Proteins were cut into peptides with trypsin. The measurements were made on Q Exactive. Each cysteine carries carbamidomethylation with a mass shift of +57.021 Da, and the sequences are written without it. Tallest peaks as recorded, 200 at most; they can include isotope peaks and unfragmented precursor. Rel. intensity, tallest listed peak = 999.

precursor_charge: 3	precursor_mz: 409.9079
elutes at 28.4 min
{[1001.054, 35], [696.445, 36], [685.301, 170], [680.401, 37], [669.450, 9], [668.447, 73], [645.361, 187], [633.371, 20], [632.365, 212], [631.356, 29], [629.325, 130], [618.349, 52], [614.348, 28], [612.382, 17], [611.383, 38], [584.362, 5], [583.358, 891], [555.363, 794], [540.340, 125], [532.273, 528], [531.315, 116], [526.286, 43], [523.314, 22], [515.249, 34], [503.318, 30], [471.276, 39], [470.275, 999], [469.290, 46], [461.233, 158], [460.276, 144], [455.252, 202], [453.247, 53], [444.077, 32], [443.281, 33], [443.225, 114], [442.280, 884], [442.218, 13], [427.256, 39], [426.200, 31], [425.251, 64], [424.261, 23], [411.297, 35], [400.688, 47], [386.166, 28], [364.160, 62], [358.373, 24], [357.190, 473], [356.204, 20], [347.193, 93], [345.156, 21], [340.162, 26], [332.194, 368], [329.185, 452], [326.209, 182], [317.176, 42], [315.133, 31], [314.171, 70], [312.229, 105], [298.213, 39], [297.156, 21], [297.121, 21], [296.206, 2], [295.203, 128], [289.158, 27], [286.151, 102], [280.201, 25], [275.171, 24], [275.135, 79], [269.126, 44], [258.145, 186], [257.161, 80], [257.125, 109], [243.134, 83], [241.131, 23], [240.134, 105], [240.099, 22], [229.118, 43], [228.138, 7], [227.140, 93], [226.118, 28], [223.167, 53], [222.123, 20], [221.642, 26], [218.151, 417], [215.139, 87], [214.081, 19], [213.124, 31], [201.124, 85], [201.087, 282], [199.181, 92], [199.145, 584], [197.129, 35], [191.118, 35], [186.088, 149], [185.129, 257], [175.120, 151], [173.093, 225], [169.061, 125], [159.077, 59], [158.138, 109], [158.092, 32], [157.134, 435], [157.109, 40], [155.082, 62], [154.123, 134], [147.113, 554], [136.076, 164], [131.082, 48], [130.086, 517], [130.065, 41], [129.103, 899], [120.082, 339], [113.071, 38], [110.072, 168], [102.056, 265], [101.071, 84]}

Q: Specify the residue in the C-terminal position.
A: Lysine (K).

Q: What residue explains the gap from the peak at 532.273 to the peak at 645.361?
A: The observed gap, 113.088, agrees with the residue mass of leucine or isoleucine (L/I), 113.084.

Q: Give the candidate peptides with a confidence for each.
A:
* REAILIAEGQK (0.99)

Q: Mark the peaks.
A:
m/z 147.113: y1
m/z 275.171: y2
m/z 332.194: y3
m/z 461.233: y4
m/z 532.273: y5
m/z 645.361: y6
m/z 286.151: b2
m/z 357.190: b3
m/z 470.275: b4
m/z 583.358: b5
m/z 696.445: b6
m/z 129.103: y1-H2O
m/z 130.086: y1-NH3
m/z 257.161: y2-H2O
m/z 258.145: y2-NH3
m/z 443.225: y4-H2O
m/z 515.249: y5-NH3
m/z 427.256: y8-H2O^2
m/z 269.126: b2-NH3
m/z 340.162: b3-NH3
m/z 453.247: b4-NH3
m/z 442.280: a4
m/z 555.363: a5
m/z 668.447: a6
m/z 297.121: int. EGQ-H2O
m/z 298.213: int. AIL
m/z 314.171: int. EAI
m/z 315.133: int. EGQ
m/z 386.166: int. AEGQ
m/z 411.297: int. AILI
m/z 101.071: immonium Q
m/z 102.056: immonium E
m/z 443.281: a4 isotope
m/z 471.276: b4 isotope
m/z 584.362: b5 isotope
m/z 669.450: a6 isotope

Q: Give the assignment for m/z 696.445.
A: m/z 696.445: b6, the first 6 residues (REAILI), charge 1+.